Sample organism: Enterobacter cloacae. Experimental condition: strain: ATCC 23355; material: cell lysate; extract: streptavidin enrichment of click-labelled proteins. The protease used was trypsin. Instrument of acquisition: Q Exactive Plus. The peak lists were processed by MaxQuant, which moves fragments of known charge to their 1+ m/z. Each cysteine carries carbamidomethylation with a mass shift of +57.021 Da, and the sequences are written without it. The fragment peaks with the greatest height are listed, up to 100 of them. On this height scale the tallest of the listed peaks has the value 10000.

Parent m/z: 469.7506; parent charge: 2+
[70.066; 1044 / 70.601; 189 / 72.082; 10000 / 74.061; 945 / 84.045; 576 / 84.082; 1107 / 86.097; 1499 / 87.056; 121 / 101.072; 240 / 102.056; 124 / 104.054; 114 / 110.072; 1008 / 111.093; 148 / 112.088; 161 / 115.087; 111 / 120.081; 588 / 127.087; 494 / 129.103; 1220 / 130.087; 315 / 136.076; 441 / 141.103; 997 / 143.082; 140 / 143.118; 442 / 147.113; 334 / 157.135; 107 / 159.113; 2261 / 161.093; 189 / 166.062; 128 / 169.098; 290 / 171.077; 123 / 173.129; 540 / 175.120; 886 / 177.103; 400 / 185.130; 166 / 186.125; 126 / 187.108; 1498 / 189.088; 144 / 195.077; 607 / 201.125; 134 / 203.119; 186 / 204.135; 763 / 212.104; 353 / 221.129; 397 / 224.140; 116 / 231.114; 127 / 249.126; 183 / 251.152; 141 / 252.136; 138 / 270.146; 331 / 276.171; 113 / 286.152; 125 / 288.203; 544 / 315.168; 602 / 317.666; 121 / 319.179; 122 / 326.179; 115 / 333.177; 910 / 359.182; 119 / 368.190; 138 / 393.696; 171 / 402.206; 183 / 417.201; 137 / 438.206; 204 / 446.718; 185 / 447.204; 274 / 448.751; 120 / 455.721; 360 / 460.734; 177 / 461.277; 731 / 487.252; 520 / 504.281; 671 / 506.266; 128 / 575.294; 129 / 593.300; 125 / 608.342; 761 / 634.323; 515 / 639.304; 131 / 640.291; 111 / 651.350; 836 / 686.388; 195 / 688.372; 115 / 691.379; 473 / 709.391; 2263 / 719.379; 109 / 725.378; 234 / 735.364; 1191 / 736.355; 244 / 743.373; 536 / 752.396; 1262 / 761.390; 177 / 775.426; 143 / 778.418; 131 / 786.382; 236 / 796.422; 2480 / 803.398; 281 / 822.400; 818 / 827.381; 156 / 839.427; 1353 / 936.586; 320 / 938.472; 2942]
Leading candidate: VSTFK[Carbamyl]EGK
Est. probability: 0.90
Mods: carbamylation on K5 | Chemical formula: C41H67N11O14 | Theoretical neutral mass: 937.4869 Da | Intensity explained: 54% | Cleavages seen: 7 of 7 | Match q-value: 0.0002 | Observed mass: 937.487 Da
Labelled peaks: 72.082 imm. V, 159.113 a2, 187.108 b2, 839.427 y7, 752.396 y6, 129.103 y1-H2O, 735.364 b6, 84.082 imm. K-NH3, 74.061 imm. T, 333.177 y3, 651.350 y5, 822.400 y7-NH3, 204.135 y2, 504.281 y4, 315.168 y3-H2O, 120.081 imm. F, 84.045 imm. E-H2O, 487.252 y4-NH3, 634.323 y5-NH3, 221.129 internal TF-CO, 147.113 y1, 270.146 b3-H2O, 130.087 y1-NH3, 169.098 b2-H2O, 736.355 b6 isotope, 161.093 internal ST-CO, 249.126 internal TF, 189.088 internal ST, 368.190 b6++, 231.114 internal TF-H2O, 186.125 y2-H2O, 102.056 imm. E, 171.077 internal ST-H2O, 319.179 internal FK[Carbamyl], 317.666 y5-NH3++, 359.182 b6-H2O++, 326.179 y5++